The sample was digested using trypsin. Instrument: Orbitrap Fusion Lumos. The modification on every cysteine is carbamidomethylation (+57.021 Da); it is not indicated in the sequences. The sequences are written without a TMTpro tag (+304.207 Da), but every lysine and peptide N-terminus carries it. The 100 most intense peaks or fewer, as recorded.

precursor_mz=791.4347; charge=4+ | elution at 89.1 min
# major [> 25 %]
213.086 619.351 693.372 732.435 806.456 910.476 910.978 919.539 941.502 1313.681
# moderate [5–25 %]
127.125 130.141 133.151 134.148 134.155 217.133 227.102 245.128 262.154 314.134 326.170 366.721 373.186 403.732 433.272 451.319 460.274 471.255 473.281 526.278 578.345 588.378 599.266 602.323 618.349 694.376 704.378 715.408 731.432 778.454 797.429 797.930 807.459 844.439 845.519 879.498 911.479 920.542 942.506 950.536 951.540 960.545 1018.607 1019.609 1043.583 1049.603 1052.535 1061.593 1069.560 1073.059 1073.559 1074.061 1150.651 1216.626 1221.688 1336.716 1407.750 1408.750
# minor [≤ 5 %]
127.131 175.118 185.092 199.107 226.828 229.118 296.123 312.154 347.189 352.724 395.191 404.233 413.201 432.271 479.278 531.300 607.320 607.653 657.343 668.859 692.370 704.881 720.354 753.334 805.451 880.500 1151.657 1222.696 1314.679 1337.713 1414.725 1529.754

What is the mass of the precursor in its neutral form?
3161.710 Da, where the mass equals 4 times (m/z − 1.00728).

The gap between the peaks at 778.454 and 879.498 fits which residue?
With a residue mass of 101.048, threonine (T) matches the gap of 101.044.

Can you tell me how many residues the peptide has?
24 residues long.

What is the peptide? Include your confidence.
SSVDILVPDLPESVADATVATW[Trp->Kynurenin]HK
How sure: very likely
Could also be: none

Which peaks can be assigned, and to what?
- y1, 451.319
- y2, 588.378
- y3, 778.454
- y4, 879.498
- y5, 950.536
- y6, 1049.603
- y7, 1150.651
- y8, 1221.688
- y9, 1336.716
- y9^2, 668.859
- y10, 1407.750
- y10^2, 704.378
- y12^2, 797.429
- y14^2, 910.476
- y14^3, 607.320
- y17^2, 1073.059
- b2, 479.278
- b3, 578.345
- b4, 693.372
- b5, 806.456
- b6, 919.539
- b7, 1018.607
- internal PES-H2O, 296.123
- internal VPD, 312.154
- internal PES, 314.134
- internal PDL, 326.170
- internal PESV, 413.201
- internal PESVAD, 599.266
- tag reporter, 127.125
- tag reporter, 127.131
- tag reporter, 130.141
- tag reporter, 133.151
- tag reporter, 134.148
- tag reporter, 134.155
- y14^3 M+1, 607.653
- b4 M+1, 694.376
- y10^2 M+1, 704.881
- y12^2 M+1, 797.930
- b5 M+1, 807.459
- y4 M+1, 880.500
- y14^2 M+1, 910.978
- y14^2 M+2, 911.479
- b6 M+1, 920.542
- y5 M+1, 951.540
- b7 M+1, 1019.609
- y17^2 M+1, 1073.559
- y17^2 M+2, 1074.061
- y7 M+1, 1151.657
- y8 M+1, 1222.696
- y9 M+1, 1337.713
- y10 M+1, 1408.750

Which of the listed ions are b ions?
b2, b3, b4, b5, b6 and b7.